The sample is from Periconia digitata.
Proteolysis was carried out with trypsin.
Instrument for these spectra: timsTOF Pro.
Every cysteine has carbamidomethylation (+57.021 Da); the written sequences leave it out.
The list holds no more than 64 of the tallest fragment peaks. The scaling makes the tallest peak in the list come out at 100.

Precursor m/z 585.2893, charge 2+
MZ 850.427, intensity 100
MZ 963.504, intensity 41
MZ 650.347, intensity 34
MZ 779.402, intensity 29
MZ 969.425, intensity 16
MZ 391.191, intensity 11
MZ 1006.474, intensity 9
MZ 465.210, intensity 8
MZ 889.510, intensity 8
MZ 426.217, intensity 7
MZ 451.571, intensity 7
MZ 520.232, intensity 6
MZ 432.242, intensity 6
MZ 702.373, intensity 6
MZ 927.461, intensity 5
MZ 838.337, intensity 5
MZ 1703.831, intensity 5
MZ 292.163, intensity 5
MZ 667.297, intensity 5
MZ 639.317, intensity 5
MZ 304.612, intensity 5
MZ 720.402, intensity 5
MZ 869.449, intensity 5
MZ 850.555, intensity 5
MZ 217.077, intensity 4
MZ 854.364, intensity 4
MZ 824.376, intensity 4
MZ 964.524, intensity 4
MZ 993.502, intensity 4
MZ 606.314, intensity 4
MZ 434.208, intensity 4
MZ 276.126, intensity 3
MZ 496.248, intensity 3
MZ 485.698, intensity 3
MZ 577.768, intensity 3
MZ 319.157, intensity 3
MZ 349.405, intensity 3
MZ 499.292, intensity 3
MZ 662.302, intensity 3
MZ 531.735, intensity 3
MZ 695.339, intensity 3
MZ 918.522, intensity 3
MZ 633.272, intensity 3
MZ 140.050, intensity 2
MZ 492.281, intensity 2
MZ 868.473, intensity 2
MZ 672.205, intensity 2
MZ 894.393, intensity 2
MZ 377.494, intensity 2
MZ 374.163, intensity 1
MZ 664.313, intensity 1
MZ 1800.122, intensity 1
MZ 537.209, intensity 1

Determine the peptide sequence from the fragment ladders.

The precursor appears at m/z 585.2893 with charge 2+; its neutral mass is 1168.564 Da.

The y ions, taken from the C-terminus, build up from water plus a proton (19.018):
y ion 319.157: +300.139 = a mass that would fit H + Y, or N + W
y ion 432.242: +113.085 = L/I
y ion 650.347: +218.105 = a mass that would fit A + F
y ion 779.402: +129.055 = E
y ion 850.427: +71.025 = A
y ion 963.504: +113.077 = L/I
Step from the last y ion to MH+: 206.07 = Y with the terminal +43.01

b series (read from the N-terminus; start 1.007, a proton):
b ion 391.191: +390.184 = a gap, not read here
b ion 520.232: +129.041 = E
b ion 667.297: +147.065 = F

b 667.297 plus y 432.242 differs from the neutral mass plus two protons by 71.04 = A

Reading, N- to C-terminus: [Carbamyl]-YLAEFAL(300.139 Da) (unresolved stretches are given as masses). Read L as L or I.

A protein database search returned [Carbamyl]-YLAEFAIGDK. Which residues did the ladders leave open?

GDK weighs 300.143, for the gap of 300.139.
Total: 1168.576 Da calculated, 1168.564 Da from the precursor.

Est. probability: 0.90
Fragment annotation:
| m/z | ion |
|---|---|
| 292.16 | a2 |
| 319.16 | y3 |
| 391.19 | b3 |
| 432.24 | y4 |
| 520.23 | b4 |
| 650.35 | y6 |
| 667.30 | b5 |
| 779.40 | y7 |
| 850.43 | y8 |
| 963.50 | y9 |